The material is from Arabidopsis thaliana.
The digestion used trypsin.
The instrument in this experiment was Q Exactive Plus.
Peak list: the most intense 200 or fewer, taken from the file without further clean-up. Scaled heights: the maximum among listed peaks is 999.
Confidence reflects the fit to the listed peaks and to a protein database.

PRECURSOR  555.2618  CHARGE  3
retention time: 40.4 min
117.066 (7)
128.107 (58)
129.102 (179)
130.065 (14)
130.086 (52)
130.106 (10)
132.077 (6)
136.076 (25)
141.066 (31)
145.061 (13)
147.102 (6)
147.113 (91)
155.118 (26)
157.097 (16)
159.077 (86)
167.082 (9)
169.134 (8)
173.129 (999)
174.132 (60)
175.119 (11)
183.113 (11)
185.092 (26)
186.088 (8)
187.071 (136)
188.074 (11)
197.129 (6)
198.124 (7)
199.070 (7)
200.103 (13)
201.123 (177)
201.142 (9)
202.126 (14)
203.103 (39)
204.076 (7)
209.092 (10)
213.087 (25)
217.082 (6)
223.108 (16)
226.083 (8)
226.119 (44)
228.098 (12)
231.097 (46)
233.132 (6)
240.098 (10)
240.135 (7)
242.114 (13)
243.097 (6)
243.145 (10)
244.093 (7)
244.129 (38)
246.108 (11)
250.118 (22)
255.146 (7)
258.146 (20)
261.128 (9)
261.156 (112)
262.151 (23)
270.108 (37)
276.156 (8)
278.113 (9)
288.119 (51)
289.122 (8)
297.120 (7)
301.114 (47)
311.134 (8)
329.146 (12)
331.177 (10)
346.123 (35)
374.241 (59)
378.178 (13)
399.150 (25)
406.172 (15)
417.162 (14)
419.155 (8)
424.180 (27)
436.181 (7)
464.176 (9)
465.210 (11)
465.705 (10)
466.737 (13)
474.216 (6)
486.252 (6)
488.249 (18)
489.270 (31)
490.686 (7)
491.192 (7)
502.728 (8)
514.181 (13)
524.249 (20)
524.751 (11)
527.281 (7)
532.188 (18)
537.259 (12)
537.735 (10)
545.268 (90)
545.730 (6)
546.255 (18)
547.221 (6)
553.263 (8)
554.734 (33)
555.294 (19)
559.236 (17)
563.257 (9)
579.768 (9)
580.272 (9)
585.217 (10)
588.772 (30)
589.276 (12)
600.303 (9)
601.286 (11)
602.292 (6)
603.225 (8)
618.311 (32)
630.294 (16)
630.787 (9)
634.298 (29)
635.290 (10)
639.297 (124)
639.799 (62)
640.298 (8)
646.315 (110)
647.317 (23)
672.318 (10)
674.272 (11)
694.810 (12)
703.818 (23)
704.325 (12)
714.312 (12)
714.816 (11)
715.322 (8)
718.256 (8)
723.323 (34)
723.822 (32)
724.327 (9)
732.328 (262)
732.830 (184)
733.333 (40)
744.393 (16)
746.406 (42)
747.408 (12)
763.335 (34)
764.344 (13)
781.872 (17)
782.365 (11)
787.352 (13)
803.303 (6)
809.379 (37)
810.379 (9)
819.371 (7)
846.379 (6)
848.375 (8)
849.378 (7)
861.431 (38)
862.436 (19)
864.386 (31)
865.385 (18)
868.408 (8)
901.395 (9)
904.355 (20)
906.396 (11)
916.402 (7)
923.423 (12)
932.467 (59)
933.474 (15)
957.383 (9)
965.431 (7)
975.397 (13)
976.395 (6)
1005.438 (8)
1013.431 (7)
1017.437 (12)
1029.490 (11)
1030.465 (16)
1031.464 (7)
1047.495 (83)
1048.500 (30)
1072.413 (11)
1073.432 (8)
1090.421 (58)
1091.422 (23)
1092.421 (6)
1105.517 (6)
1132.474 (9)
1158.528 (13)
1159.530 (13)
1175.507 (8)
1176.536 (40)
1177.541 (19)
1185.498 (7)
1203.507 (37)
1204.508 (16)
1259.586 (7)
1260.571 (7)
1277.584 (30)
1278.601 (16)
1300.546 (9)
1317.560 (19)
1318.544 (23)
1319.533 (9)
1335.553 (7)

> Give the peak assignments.
- 173.129: a2
- 732.328: y13^2+
- 732.830: y13^2+ isotope
- 129.102: y1-H2O
- 201.123: b2
- 187.071: internal GE
- 639.297: y11^2+
- 261.156: y2
- 147.113: y1
- 159.077: internal GE-CO
- 1047.495: y9
- 639.799: y11^2+ isotope
- 174.132: a2 isotope
- 932.467: y8
- 374.241: y3
- 130.086: y1-NH3
- 288.119: internal GET
- 231.097: internal ET
- 746.406: y6
- 733.333: y13^2+ 2nd isotope
- 1176.536: y10
- 203.103: internal ET-CO
- 244.129: y2-NH3
- 861.431: y7
- 270.108: internal GET-H2O
- 346.123: internal TED
- 723.323: y13-H2O^2+
- 618.311: y5
- 723.822: y13-H2O^2+ isotope
- 489.270: y4
- 1048.500: y9 isotope
- 588.772: y10^2+
- 1277.584: y11
- 213.087: internal ET-H2O
- 703.818: y12^2+
- 524.249: y9^2+
- 258.146: b3
- 862.436: y7 isotope
- 1177.541: y10 isotope
- 1030.465: y9-NH3
- 157.097: internal VG
- 630.294: y11-H2O^2+
- 933.474: y8 isotope
- 417.162: internal GETE
- 202.126: b2 isotope
- 1159.530: y10-H2O isotope
- 1158.528: y10-H2O
- 466.737: y8^2+
- 704.325: y12^2+ isotope
- 589.276: y10^2+ isotope
- 694.810: y12-H2O^2+
- 747.408: y6 isotope
- 183.113: b2-H2O
- 524.751: y9^2+ isotope
- 601.286: y5-NH3
- 188.074: internal GE isotope
- 1029.490: y9-H2O
- 243.145: y2-H2O
- 130.106: y1-H2O isotope
- 724.327: y13-H2O^2+ 2nd isotope
- 580.272: y10-H2O^2+ isotope
- 630.787: y11-NH3^2+
- 579.768: y10-H2O^2+
- 600.303: y5-H2O
- 1175.507: b11
- 640.298: y11^2+ 2nd isotope
- 289.122: internal GET isotope
- 240.135: b3-H2O
- 1259.586: y11-H2O
- 1031.464: y9-NH3 isotope
- 486.252: internal KEDI
- 602.292: y5-NH3 isotope

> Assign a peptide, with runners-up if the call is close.
TVGETEDADKEDINK (confidence 99%)

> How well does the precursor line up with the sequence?
From the calculated m/z, 555.2601, an error of +3.1 ppm follows.

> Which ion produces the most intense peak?
m/z 173.129 is assigned as a2, that is, the first 2 residues (TV), charge 1+, minus CO.

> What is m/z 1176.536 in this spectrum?
The signal at m/z 1176.536 corresponds to y10, namely the last 10 residues (EDADKEDINK), charge 1+.